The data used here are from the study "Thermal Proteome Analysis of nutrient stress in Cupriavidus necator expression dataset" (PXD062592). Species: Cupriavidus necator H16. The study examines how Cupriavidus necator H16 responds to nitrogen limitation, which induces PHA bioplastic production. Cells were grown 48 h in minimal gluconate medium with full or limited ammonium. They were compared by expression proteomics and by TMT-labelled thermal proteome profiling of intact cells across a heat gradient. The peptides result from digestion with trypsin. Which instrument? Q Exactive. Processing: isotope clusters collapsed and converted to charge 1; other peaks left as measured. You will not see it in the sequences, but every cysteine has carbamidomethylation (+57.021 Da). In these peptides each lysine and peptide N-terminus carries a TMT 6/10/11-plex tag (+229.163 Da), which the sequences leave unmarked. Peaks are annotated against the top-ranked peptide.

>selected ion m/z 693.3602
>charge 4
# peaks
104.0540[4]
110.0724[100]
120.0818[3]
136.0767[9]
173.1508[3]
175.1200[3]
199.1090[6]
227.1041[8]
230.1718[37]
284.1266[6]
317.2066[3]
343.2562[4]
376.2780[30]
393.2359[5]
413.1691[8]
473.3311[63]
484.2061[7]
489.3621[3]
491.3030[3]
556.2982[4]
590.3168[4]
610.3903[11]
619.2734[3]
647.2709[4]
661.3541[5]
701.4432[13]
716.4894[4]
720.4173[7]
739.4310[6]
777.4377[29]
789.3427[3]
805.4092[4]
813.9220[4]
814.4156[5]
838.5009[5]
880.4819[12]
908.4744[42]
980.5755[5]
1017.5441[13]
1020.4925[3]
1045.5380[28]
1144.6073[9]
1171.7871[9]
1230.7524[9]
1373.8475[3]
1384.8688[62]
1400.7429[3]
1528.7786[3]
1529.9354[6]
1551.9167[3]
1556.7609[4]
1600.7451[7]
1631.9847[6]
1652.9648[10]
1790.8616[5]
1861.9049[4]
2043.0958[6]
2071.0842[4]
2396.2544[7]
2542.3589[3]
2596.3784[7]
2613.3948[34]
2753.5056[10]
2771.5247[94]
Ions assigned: 104.0540 is imm M, 110.0724 is imm H, 120.0818 is imm F, 136.0767 is imm Y, 199.1090 is int. PE-CO, 227.1041 is int. PE, 230.1718 is intact tag, 284.1266 is int. PEG, 343.2562 is b1, 376.2780 is y1, 413.1691 is int. PEGE, 473.3311 is y2, 484.2061 is int. PEGEA, 610.3903 is y3, 647.2709 is int. PEGEAY, 720.4173 is b4, 739.4310 is y4, 777.4377 is b5, 805.4092 is b13-H2O++, 813.9220 is y13++, 838.5009 is y5, 880.4819 is a6, 908.4744 is b6, 980.5755 is y7, 1017.5441 is a7, 1045.5380 is b7, 1144.6073 is b8, 1400.7429 is y11, 1528.7786 is a12, 1556.7609 is b12, 1790.8616 is b14, 1861.9049 is b15
Best match: LFTEGMHVPEGEAYAAVEHPK - almost certain, 99%
Modifications: only the fixed ones | Formula: C120[13C]8H194N28[15N]2O36S | Theoretical neutral mass: 2769.4202 Da | Precursor mass error: -3.1 ppm | Explained intensity: 58% | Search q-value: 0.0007 | Source protein: NADH-quinone oxidoreductase subunit D (nuoD, Q0KCS7) | Protein positions: 338-358 | Observed mass: 2769.412 Da